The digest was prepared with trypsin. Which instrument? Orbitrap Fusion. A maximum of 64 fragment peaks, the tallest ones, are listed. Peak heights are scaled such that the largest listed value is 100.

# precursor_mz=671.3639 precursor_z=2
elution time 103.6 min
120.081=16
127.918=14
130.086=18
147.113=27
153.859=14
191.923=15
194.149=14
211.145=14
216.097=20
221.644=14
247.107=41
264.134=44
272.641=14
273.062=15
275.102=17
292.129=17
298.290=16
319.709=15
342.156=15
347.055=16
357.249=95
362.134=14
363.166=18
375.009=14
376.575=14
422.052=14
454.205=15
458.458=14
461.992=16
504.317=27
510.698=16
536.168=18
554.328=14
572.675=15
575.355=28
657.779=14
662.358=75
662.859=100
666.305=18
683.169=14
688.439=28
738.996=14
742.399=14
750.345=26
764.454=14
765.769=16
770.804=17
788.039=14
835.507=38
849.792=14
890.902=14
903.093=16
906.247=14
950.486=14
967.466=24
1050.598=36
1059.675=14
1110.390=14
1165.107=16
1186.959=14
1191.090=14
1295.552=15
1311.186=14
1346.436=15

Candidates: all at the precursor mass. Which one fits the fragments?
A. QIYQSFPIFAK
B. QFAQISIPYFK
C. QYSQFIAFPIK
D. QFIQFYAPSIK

QYSQFIAFPIK, option C.

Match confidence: 0.99
Peak assignments:
y1: 147.11
y3: 357.25
y4: 504.32
y5: 575.36
y6: 688.44
y7: 835.51
y9: 1050.60
b2: 292.13
y1-NH3: 130.09
b2-NH3: 275.10
b3-NH3: 362.13
b6-NH3: 750.35
b8-H2O: 967.47
a2: 264.13
parent-H2O++: 662.36
PI internal: 211.15
SQ internal: 216.10
SQF internal: 363.17
imm F: 120.08
parent-H2O++ isotope: 662.86